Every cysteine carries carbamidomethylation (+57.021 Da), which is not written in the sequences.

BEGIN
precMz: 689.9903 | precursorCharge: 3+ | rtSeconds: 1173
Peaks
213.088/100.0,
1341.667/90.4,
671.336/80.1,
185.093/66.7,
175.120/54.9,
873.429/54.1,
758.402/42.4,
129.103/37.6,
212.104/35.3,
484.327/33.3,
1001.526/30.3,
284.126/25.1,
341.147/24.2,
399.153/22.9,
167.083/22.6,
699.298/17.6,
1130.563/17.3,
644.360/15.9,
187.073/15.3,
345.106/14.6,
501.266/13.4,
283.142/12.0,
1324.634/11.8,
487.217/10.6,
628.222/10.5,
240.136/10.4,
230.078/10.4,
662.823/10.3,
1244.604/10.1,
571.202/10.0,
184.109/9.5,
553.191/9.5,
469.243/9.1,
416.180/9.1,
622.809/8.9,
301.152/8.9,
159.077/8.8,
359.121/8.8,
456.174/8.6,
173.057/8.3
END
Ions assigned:
* 159.08 = int. DA-CO
* 173.06 = int. DG
* 175.12 = y1
* 184.11 = int. PN-CO
* 185.09 = a2
* 187.07 = int. DA
* 212.10 = int. PN
* 213.09 = b2
* 230.08 = int. DN
* 284.13 = b3
* 341.15 = int. PNE
* 345.11 = int. DGDG
* 359.12 = int. DADG
* 399.15 = b4
* 456.17 = b5
* 469.24 = int. PNEK
* 484.33 = y4
* 487.22 = int. NEKD
* 501.27 = y8 2+
* 553.19 = b6-H2O
* 571.20 = b6
* 622.81 = y10 2+
* 628.22 = b7
* 644.36 = y5
* 662.82 = y11-NH3 2+
* 671.34 = y11 2+
* 758.40 = y6
* 873.43 = y7
* 1001.53 = y8
* 1130.56 = y9
* 1244.60 = y10
* 1324.63 = y11-NH3
* 1341.67 = y11
Candidate sequences:
  PDADGDGVPNEKDNCPLVR (99%)
Precursor mass error: +7.9 ppm | Explained intensity: 88% | Bond coverage: 15 of 18 | Protein: Cartilage oligomeric matrix protein (COMP, P49747) | Location: 314-332 | Measured neutral mass: 2066.949 Da | Specificity: one end was not made by the enzyme | Order not fixed by the main ion series: P1-D2, P16-V18

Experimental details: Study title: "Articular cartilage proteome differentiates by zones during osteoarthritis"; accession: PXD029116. The sample derives from Homo sapiens. Sample conditions: material: articular cartilage; extract: middle zone. Peptides were generated by digestion with trypsin. Which instrument? Q Exactive.